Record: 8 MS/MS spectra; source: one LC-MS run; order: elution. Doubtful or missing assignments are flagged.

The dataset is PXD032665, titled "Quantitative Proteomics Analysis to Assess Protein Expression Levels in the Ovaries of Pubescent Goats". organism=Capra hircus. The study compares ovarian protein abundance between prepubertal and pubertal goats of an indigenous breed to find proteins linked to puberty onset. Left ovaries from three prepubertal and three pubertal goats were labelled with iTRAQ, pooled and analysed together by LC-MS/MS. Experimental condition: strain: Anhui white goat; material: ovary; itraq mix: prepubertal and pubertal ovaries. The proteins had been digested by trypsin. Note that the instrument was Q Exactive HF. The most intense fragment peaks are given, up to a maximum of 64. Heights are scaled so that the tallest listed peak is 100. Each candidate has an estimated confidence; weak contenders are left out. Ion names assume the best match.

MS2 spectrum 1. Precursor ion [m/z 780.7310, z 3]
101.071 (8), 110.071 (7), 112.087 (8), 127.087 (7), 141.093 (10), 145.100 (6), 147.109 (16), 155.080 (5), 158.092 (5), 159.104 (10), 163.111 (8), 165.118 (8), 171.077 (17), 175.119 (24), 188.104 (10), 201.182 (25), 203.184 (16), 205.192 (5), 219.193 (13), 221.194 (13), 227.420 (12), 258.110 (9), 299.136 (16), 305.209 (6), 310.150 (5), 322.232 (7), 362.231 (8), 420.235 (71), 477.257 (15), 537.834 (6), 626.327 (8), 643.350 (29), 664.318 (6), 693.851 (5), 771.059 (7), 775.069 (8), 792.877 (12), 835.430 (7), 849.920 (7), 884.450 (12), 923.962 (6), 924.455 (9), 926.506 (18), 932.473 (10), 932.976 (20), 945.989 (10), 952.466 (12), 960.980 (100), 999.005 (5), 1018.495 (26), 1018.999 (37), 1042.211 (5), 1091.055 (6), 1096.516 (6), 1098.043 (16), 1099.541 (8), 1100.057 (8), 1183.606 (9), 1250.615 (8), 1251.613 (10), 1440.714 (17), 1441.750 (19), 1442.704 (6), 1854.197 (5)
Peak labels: y1 (175.119), y6 (643.350), y9 (926.506), y12 (1183.606), y15 (1440.714), y19(2+) (932.473), y20(2+) (960.980), b1 (420.235), b2 (477.257), b11(2+) (664.318), b14(2+) (792.877), y1-17 (158.092), y6-17 (626.327), y19-17(2+) (923.962), y20-17(2+) (952.466), precursor-17(3+) (775.069), int GP-28 (127.087), int GP (155.080), int P[Oxidation]G (171.077), int P[Oxidation]GS (258.110), int P[Oxidation]GQ (299.136), Imm-Q (101.071), Imm-R-17 (112.087), y19(2+) iso1 (932.976)
Top candidate: [iTRAQ8plex]-DGPP[Oxidation]GRP[Oxidation]GSP[Oxidation]GSP[Oxidation]GLP[Oxidation]GQIGR (prob. 35%)

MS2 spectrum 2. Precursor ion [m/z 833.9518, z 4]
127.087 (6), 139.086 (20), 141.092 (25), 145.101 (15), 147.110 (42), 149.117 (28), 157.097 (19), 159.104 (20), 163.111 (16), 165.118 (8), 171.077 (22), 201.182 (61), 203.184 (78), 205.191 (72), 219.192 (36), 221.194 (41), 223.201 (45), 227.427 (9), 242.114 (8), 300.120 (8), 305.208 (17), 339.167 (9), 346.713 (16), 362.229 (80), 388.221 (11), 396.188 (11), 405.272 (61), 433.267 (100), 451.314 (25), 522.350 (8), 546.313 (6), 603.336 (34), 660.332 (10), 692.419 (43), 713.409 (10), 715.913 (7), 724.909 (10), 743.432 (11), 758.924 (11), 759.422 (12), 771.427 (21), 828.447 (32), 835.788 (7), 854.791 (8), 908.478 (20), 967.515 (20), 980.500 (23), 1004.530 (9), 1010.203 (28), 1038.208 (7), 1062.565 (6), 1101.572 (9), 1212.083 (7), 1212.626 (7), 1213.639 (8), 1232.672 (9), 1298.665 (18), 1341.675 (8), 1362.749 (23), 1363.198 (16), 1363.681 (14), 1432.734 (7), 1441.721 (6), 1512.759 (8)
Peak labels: y1 (451.314), y2 (522.350), y4 (692.419), y4(2+) (346.713), y10 (1232.672), y13(2+) (758.924), y16(2+) (908.478), y18(2+) (980.500), y20(3+) (835.788), y21(3+) (854.791), y25(3+) (967.515), b1 (362.229), b2 (433.267), b3 (546.313), b4 (603.336), b6 (771.427), b7 (828.447), b10(2+) (715.913), b11(2+) (759.422), b26(2+) (1441.721), b26-18(2+) (1432.734), a2 (405.272), a6 (743.432), int AP[Oxidation]G (242.114), int AP[Oxidation]GP (339.167), int P[Oxidation]GPAG (396.188), cleaved tag (305.208)
Top candidate: [iTRAQ8plex]-GAP[Oxidation]GPAGP[Oxidation]K[iTRAQ8plex]GSP[Oxidation]GEAGRP[Oxidation]GEAGLP[Oxidation]GAK[iTRAQ8plex] (prob. 75%)

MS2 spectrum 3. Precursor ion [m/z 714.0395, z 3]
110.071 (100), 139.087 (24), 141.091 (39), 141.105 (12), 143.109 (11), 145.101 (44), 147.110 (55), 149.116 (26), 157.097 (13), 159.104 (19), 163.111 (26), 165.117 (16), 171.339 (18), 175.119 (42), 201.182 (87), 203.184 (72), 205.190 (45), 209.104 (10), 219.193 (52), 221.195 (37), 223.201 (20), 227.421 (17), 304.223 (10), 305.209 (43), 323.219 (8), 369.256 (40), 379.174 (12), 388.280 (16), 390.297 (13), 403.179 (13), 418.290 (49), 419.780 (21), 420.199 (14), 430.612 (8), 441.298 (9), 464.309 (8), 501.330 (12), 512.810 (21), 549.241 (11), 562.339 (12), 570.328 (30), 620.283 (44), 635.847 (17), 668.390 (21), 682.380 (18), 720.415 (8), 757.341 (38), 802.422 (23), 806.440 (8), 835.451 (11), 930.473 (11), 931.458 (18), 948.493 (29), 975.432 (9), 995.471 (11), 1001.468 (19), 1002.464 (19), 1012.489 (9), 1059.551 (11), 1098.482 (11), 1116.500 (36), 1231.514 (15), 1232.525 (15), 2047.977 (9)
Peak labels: y1 (175.119), y3 (420.199), y4 (549.241), y5 (620.283), y6 (757.341), y6(2+) (379.174), y8 (1001.468), y9 (1116.500), y10 (1231.514), b1(2+) (369.256), b2(2+) (419.780), b4(2+) (512.810), b5(2+) (570.328), b6(2+) (635.847), y3-17 (403.179), y9-18 (1098.482), Imm-H (110.071), y8 iso1 (1002.464), y10 iso1 (1232.525)
Top candidate: [iTRAQ8plex]-K[iTRAQ8plex]TAN[Deamidated]DMIHAENMR (prob. 99%)

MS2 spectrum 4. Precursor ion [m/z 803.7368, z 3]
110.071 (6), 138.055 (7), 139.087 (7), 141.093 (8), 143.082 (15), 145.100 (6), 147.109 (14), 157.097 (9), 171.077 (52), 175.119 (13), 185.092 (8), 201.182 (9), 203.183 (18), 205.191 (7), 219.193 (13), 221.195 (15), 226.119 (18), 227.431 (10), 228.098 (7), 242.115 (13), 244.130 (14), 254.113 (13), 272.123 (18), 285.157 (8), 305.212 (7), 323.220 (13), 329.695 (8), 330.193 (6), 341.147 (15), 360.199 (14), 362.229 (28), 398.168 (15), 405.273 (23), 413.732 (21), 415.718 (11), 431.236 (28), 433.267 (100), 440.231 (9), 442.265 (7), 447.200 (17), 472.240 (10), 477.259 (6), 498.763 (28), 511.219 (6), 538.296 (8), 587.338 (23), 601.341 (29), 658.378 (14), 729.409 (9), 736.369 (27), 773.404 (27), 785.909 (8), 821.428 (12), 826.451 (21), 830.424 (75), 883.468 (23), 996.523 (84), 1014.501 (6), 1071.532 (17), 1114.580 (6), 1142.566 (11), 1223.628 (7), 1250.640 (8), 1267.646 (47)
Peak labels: y1 (175.119), y3 (360.199), y4 (431.236), y6 (601.341), y7 (729.409), y8 (826.451), y8(2+) (413.732), y9 (883.468), y10 (996.523), y10(2+) (498.763), y13 (1267.646), b1 (362.229), b2 (433.267), b4 (587.338), b5 (658.378), b6 (773.404), b7 (830.424), b9 (1014.501), b10 (1071.532), b11 (1142.566), a2 (405.273), a11 (1114.580), int GP[Oxidation]-28 (143.082), int P[Oxidation]A-28 (157.097), int GP[Oxidation] (171.077), int P[Oxidation]A (185.092), int PQ (226.119), int GP[Oxidation]A (242.115), int P[Oxidation]GT-18 (254.113), int P[Oxidation]GT (272.123), int PGAD (341.147), int PGADG (398.168), cleaved tag (305.212)
Top candidate: [iTRAQ8plex]-GAPGADGP[Oxidation]AGAP[Oxidation]GTP[Oxidation]GPQGIAGQR (prob. 75%)

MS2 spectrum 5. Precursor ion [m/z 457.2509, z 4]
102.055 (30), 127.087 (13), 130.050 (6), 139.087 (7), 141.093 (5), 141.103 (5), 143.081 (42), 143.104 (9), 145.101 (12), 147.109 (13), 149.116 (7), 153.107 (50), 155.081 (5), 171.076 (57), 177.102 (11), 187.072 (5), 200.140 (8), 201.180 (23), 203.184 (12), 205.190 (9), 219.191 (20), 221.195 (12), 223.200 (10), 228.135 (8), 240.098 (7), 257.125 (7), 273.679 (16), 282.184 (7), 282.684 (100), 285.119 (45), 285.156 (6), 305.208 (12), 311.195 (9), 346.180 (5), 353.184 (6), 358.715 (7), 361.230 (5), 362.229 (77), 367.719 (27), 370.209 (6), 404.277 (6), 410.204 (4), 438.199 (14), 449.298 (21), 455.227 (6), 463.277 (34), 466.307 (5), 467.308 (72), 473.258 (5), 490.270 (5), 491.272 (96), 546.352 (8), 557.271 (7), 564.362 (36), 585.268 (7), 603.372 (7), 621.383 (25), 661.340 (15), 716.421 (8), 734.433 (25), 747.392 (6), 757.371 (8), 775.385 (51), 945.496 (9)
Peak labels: y2 (564.362), y2(2+) (282.684), y3 (621.383), y3(2+) (311.195), y4 (734.433), y4(2+) (367.719), b1 (362.229), b2 (491.272), b4 (661.340), b5 (775.385), b7 (945.496), y2-18 (546.352), y3-18 (603.372), y4-18 (716.421), b2-18 (473.258), b5-18 (757.371), a2 (463.277), a5 (747.392), int P[Oxidation]G-28 (143.081), int P[Oxidation]G (171.076), int NI-28 (200.140), int NI (228.135), int P[Oxidation]GN (285.119), int GNI (285.156), Imm-E (102.055), cleaved tag (305.208)
Top candidate: [iTRAQ8plex]-GEP[Oxidation]GNIGFP[Oxidation]GP[Oxidation]K[iTRAQ8plex] (prob. 75%)

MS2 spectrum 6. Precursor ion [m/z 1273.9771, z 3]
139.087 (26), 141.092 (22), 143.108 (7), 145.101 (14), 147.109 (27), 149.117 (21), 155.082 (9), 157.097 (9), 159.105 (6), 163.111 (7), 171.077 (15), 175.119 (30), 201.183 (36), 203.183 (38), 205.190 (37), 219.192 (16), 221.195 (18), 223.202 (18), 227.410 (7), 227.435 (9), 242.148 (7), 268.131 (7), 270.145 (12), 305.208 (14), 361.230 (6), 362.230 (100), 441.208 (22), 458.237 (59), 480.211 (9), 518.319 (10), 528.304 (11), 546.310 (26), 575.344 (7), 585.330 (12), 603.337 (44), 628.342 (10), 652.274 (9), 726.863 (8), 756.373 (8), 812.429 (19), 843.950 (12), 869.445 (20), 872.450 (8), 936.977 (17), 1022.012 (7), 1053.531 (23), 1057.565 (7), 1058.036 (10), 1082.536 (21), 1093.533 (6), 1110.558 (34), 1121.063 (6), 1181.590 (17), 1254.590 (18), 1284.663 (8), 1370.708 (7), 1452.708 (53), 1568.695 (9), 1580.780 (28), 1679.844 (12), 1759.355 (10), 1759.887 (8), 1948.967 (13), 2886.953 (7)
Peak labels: y1 (175.119), y4 (458.237), y6 (628.342), y8 (812.429), y9 (869.445), y11 (1053.531), y12 (1110.558), y13 (1181.590), y16 (1452.708), y16(2+) (726.863), y18 (1580.780), y19 (1679.844), y22 (1948.967), b1 (362.230), b3 (546.310), b4 (603.337), b9 (1082.536), y4-17 (441.208), y12-17 (1093.533), b3-18 (528.304), b4-18 (585.330), a3 (518.319), a4 (575.344), int GP (155.082), int GV (157.097), int P[Oxidation]G (171.077), int GPP[Oxidation] (268.131), int P[Oxidation]GV (270.145), int PP[Oxidation]GPD (480.211)
Top candidate: [iTRAQ8plex]-GPSGPP[Oxidation]GPDGNK[iTRAQ8plex]GEP[Oxidation]GVVGAP[Oxidation]GTAGPSGPSGLPGER (prob. 35%)

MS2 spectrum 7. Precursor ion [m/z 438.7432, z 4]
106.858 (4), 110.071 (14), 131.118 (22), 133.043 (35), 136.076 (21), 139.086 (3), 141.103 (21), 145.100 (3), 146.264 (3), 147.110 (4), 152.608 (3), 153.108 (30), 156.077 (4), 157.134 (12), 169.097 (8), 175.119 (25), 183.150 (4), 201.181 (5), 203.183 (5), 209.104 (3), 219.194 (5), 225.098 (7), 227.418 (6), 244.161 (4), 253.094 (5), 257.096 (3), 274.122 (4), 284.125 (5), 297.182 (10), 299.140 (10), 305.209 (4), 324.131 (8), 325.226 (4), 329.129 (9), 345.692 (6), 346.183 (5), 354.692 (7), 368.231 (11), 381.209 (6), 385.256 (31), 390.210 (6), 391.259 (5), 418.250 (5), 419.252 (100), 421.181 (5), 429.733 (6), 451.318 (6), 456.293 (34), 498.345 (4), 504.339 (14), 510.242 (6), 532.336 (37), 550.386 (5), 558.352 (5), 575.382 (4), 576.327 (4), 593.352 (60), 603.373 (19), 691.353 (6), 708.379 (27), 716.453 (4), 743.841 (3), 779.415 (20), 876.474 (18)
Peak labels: y1 (175.119), y3 (385.256), y4 (456.293), y5 (593.352), y5(2+) (297.182), y6 (708.379), y6(2+) (354.692), y7 (779.415), y7(2+) (390.210), b1 (419.252), b2 (532.336), b3 (603.373), b4 (716.453), b5 (876.474), y3-17 (368.231), y5-17 (576.327), y6-17 (691.353), y6-17(2+) (346.183), y9-17(2+) (510.242), a1 (391.259), a2 (504.339), a3 (575.382), int PA-28 (141.103), int PA (169.097), int HA (209.104), int N[Deamidated]H-28 (225.098), int N[Deamidated]H (253.094), int LC[Carbamidomethyl] (274.122), int PAN[Deamidated] (284.125), int AN[Deamidated]H (324.131), int C[Carbamidomethyl]PA (329.129), int PAN[Deamidated]H (421.181), Imm-H (110.071), Imm-C(cam) (133.043)
Top candidate: [iTRAQ8plex]-NLALC[Carbamidomethyl]PAN[Deamidated]HAPLR (prob. 90%)

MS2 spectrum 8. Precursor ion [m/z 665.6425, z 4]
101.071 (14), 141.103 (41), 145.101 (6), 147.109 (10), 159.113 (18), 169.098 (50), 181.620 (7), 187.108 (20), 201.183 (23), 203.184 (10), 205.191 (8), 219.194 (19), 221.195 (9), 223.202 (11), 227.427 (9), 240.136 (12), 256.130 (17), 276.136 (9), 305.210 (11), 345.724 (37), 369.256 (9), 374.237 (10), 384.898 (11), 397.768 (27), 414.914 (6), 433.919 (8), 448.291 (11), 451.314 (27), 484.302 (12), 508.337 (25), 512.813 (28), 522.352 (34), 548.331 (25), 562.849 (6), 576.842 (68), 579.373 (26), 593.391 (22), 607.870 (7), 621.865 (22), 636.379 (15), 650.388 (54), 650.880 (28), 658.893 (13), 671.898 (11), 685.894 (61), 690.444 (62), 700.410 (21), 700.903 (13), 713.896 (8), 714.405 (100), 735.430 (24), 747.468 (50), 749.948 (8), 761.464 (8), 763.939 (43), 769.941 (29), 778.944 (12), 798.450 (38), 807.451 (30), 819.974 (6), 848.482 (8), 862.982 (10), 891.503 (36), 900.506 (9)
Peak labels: y1 (451.314), y2 (522.352), y3 (593.391), y4 (690.444), y4(2+) (345.724), b1(2+) (369.256), b3(2+) (512.813), b4(2+) (576.842), b6(2+) (714.405), b7(2+) (763.939), b8(2+) (807.451), b10(2+) (900.506), y10-18(2+) (607.870), y11-18(2+) (671.898), b8-18(2+) (798.450), b9-17(2+) (848.482), b10-18(2+) (891.503), int AP-28 (141.103), int VS-28 (159.113), int AP (169.098), int VS (187.108), Imm-Q (101.071), cleaved tag (305.210)
Top candidate: [iTRAQ8plex]-K[iTRAQ8plex]TE[Carbamidomethyl]QFQVSVSVAPAAK[iTRAQ8plex] (prob. 60%)